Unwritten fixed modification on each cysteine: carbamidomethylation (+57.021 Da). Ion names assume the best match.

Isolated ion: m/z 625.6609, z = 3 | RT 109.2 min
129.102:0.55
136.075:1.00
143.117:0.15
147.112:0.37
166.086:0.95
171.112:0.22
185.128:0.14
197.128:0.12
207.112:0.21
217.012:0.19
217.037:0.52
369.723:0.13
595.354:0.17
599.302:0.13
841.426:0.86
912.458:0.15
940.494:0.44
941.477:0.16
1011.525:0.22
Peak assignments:
143.117,internal-VA-CO
166.086,y1
171.112,internal-VA
185.128,internal-AL
595.354,b6
599.302,b12(2+)
841.426,b8
940.494,b9
1011.525,b10
Rank 1: KPAALNMDVAADGTALGLF (strong)
Elemental formula: C83H135N21O26S
Monoisotopic mass: 1873.9608 Da
Error: +0.0 ppm
Share of listed intensity explained: 49%
Bond coverage: 6 of 18
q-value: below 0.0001
Protein: Formate--tetrahydrofolate ligase (fhs, Q59925)
Location: 538-556
Neutral mass: 1873.961 Da
Residues the ladder does not order: K1-N6, M7-D8, A11-D12, G13-L18

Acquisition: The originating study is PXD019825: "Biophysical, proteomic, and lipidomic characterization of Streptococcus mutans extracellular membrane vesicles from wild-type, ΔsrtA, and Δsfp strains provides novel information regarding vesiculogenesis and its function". The sample is from Streptococcus mutans serotype C. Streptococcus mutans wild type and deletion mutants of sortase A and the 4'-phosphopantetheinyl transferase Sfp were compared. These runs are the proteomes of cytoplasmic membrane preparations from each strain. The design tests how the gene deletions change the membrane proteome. Sample details: material: cytoplasmic membrane; medium: Terleckyj defined medium; genotype: srtA deletion. The peptides result from digestion with trypsin. Instrument: Q Exactive HF.